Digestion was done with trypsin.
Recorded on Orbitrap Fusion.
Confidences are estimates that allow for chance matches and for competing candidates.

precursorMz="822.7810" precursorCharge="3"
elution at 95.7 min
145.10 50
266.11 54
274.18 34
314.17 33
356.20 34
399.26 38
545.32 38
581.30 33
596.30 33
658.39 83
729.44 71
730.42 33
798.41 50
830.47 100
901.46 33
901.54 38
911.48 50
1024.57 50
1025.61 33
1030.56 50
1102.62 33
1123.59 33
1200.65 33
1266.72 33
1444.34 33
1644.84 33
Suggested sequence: IEALELQNLLEVAEATAIAAEVR
Conf.: 90%
Modifications: none
Molecular formula: C108H184N28O37
Theoretical neutral mass: 2465.3377 Da
Mass error: -6.7 ppm
Explained intensity: 50%
Backbone bonds with an ion: 9 of 22
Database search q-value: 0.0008
Measured neutral mass: 2465.321 Da
Explained peaks: {"y2": 274.18, "y6": 658.39, "y7": 729.44, "y8": 830.47, "y10": 1030.56, "y12": 1200.65, "b3": 314.17, "b8": 911.48, "b9": 1024.57, "b11": 1266.72, "y7-H2O++": 356.20}